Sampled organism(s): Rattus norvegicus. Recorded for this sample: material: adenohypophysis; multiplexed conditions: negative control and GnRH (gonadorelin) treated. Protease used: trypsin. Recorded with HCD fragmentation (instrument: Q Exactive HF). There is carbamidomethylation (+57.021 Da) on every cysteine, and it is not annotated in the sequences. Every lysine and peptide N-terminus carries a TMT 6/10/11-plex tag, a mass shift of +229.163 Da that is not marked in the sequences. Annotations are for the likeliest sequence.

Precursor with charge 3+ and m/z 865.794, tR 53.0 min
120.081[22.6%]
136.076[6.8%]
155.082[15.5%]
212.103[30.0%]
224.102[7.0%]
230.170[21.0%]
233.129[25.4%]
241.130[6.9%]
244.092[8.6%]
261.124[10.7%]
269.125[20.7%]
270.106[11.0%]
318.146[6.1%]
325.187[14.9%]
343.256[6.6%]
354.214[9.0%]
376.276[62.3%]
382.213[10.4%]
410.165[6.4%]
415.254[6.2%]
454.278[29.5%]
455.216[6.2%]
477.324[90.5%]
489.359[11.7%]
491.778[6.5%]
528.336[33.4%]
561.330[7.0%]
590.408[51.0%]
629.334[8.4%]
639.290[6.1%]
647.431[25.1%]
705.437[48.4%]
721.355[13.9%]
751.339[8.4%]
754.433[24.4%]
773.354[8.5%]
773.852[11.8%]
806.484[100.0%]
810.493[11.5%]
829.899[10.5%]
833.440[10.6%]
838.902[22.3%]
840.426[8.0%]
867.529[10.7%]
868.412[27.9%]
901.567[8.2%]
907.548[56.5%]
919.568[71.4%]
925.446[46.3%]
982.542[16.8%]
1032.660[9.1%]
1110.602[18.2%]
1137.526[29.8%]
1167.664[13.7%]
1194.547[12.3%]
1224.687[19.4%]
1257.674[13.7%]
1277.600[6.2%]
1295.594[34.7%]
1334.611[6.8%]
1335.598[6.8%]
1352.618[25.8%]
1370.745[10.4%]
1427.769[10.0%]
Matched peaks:
806.484,y5
477.324,y2
919.568,y6
376.276,y1
590.408,y3
705.437,y4
925.446,b5
1295.594,b9
212.103,int(PN)
1137.526,b7
1352.618,b10
120.081,Imm-F
230.170,tag ion
269.125,int(GPN)
155.082,int(GP)
325.187,int(PNI)
721.355,b3
1194.547,b8
270.106,int(GPD)
1032.660,y7
561.330,b2
1334.611,b10-H2O
343.256,b1
Sequence: IW[Dioxidation]CFGPDGTGPNILTDITK - fairly confident, 90%
Chemical formula: C111[13C]8H185N25[15N]2O35S
Explained intensity: 57%
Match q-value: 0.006
Residues whose order the peaks leave open: F4-G5, P6-D7, P11-N12